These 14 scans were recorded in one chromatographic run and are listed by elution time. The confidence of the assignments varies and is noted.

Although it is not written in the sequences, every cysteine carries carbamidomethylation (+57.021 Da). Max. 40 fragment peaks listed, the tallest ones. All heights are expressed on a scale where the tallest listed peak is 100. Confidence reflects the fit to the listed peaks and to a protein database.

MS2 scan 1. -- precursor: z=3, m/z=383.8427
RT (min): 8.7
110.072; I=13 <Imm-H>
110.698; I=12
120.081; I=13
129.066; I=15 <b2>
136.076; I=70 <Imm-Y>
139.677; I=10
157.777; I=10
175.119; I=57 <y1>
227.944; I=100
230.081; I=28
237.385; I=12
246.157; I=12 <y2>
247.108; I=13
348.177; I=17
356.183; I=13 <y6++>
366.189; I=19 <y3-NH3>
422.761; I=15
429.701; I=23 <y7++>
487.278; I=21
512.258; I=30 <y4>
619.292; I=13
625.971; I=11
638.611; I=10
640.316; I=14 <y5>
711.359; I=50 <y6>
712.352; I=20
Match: GAYM[Oxidation]AQEHAR
Confidence in the match: very high, 99%
Alternative assignments: none close

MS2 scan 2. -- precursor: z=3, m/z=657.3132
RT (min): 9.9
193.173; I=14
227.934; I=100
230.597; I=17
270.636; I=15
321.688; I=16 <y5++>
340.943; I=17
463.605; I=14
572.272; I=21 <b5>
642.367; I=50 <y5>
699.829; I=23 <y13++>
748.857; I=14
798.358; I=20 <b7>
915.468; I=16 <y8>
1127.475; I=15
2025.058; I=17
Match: KAEQDPEAADSGEPQNKR
Confidence in the match: low, 60%
Alternative assignments: none close

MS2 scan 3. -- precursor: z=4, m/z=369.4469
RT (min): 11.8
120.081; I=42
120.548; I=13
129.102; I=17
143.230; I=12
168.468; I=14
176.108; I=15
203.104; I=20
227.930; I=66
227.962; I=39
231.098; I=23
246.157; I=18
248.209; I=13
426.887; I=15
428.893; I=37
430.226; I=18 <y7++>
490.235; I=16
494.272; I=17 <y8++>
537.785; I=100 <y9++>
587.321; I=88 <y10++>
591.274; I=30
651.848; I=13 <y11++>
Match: ATEVSKGIRDNER
Confidence in the match: high, 90%
Alternative assignments: none close

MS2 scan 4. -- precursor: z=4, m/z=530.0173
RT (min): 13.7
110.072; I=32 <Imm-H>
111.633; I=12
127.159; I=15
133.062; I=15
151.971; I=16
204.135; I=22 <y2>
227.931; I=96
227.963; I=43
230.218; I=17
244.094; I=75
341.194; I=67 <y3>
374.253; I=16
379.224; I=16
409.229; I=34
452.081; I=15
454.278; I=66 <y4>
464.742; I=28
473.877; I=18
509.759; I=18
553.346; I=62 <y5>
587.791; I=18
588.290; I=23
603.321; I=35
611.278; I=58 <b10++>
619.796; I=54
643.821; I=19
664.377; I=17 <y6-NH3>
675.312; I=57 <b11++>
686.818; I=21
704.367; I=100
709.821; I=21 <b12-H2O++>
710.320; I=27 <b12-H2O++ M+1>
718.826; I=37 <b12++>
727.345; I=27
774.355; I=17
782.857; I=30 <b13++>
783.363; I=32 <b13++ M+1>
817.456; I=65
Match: TRETM[Oxidation]ATREEQSQVIHGK
Confidence in the match: high, 90%
Alternative assignments: none close

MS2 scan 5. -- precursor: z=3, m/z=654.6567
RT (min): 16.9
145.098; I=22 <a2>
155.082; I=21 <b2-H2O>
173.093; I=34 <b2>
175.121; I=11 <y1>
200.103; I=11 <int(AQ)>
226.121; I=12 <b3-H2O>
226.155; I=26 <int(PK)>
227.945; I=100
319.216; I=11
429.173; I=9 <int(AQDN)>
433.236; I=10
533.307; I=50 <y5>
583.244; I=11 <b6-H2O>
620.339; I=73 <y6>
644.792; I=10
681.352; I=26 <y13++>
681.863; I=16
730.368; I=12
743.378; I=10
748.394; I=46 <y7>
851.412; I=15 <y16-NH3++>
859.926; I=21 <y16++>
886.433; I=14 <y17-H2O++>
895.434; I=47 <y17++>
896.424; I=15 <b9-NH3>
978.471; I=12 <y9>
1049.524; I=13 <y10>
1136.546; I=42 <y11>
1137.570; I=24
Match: ATAQDNPKSATEQSGTSIR
Confidence in the match: very high, 99%
Alternative assignments: none close

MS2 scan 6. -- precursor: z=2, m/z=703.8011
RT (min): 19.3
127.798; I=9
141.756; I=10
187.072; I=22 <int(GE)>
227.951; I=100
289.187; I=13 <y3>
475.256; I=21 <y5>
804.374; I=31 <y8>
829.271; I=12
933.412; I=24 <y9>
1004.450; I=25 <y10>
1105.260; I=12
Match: ESGEAEDDVADAAK
Confidence in the match: high, 90%
Alternative assignments: none close

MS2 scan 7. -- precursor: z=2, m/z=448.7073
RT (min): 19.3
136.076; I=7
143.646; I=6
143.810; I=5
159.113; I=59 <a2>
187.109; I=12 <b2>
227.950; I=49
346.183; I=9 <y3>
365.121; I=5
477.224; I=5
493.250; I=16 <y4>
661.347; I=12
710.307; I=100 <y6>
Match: SVGCFGNR
Confidence in the match: high, 90%
Alternative assignments: none close

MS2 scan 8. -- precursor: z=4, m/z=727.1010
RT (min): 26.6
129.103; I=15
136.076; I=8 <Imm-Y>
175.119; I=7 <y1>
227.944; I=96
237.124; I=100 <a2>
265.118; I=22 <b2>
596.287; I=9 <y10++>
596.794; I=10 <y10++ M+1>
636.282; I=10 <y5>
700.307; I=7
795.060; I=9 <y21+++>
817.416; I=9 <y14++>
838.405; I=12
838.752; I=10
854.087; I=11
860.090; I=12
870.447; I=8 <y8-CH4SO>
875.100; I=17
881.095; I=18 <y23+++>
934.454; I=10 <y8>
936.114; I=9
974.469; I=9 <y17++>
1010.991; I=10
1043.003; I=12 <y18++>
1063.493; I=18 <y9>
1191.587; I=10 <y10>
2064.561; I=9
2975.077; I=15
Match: TYEEGLKHEANNSQLKEGLQNM[Oxidation]EAR
Confidence in the match: high, 90%
Alternative assignments: none close

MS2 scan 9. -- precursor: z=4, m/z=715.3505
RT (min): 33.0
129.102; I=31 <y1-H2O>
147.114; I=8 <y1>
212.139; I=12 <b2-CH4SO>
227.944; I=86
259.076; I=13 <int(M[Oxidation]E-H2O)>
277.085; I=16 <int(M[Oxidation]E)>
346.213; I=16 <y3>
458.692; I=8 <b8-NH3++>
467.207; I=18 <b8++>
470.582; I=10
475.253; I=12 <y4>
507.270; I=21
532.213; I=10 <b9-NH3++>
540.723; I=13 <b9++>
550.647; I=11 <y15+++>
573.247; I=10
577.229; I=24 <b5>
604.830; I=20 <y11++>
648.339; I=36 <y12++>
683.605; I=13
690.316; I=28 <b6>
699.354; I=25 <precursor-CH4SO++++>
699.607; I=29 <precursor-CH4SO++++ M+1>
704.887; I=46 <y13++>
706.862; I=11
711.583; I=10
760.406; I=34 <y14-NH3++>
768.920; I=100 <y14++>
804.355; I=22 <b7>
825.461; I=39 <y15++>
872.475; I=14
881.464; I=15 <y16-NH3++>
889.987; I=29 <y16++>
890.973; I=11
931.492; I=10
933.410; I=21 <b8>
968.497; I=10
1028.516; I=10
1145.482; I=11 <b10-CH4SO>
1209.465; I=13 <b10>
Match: KM[Oxidation]EGDLNEM[Oxidation]EIQLSHANRLAAEAQK
Confidence in the match: very high, 99%
Alternative assignments: none close

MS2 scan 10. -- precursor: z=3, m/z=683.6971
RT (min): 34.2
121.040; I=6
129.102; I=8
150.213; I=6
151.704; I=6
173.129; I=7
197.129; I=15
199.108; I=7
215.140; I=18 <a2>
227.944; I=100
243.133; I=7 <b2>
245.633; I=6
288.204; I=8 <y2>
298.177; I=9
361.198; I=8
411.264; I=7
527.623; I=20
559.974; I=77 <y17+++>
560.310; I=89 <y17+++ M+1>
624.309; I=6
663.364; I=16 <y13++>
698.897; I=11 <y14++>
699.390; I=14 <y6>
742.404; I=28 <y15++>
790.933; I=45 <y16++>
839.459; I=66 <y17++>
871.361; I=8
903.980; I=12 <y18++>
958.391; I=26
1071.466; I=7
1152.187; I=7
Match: ELEPPSAGAAVTARPGQEIR
Confidence in the match: high, 90%
Alternative assignments: none close

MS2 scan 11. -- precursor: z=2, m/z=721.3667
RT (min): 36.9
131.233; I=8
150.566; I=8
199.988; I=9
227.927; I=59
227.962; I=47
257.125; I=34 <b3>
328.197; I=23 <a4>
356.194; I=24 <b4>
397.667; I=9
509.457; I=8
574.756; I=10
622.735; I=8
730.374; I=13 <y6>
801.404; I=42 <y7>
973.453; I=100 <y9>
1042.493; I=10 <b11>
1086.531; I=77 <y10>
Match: AANVLGDACGLQPR
Confidence in the match: high, 90%
Alternative assignments: none close

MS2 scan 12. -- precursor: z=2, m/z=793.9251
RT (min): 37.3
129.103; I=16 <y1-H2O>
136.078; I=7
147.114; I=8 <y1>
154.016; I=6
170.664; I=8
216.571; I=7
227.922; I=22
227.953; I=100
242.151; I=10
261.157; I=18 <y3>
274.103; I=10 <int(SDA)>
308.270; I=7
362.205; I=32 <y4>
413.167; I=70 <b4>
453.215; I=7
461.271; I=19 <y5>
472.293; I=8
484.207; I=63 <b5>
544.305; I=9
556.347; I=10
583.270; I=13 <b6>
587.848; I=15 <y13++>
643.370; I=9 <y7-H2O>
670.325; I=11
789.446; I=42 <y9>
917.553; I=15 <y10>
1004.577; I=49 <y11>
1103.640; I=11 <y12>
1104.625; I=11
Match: [Gln->pyro-Glu]-QVSDAVSKGATVVTGGK
Confidence in the match: very high, 99%
Alternative assignments: none close

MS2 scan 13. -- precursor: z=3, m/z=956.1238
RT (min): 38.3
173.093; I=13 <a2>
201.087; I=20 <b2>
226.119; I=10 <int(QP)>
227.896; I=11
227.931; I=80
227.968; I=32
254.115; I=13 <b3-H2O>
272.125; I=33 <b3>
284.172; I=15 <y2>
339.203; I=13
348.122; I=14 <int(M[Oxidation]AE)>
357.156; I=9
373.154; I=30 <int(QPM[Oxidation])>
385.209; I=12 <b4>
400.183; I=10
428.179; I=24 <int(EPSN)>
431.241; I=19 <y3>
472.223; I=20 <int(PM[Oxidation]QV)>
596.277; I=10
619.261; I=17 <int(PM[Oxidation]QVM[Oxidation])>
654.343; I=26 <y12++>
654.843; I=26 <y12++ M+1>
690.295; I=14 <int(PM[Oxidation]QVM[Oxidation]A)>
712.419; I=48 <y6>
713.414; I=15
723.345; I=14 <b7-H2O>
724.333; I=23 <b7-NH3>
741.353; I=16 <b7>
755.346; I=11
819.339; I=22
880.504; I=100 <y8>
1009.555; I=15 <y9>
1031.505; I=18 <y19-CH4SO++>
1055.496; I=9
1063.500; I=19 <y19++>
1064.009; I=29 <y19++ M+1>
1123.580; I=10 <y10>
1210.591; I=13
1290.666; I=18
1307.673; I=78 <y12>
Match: EAALNNQPM[Oxidation]QVM[Oxidation]AEPSNEPAPALFHK
Confidence in the match: high, 90%
Alternative assignments: none close

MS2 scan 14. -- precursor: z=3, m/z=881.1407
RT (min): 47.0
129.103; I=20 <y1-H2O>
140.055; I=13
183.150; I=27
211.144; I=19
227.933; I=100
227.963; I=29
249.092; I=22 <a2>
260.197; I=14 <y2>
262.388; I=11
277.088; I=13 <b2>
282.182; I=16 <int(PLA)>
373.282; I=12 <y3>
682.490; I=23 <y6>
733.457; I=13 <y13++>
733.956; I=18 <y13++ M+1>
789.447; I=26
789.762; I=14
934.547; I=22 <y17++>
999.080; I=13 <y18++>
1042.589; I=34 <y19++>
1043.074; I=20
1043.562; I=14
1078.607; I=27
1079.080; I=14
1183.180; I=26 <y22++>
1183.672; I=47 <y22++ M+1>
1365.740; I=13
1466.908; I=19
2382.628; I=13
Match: M[Oxidation]EPLASESVSEPTQEKLSPLVLLK
Confidence in the match: high, 90%
Alternative assignments: none close

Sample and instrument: Organisms in this study: Mus musculus and Heterocephalus glaber. The sample: extract: in-gel tryptic digest. For digestion, trypsin was used. The instrument in this experiment was Orbitrap Exploris 480; ions were fragmented by HCD.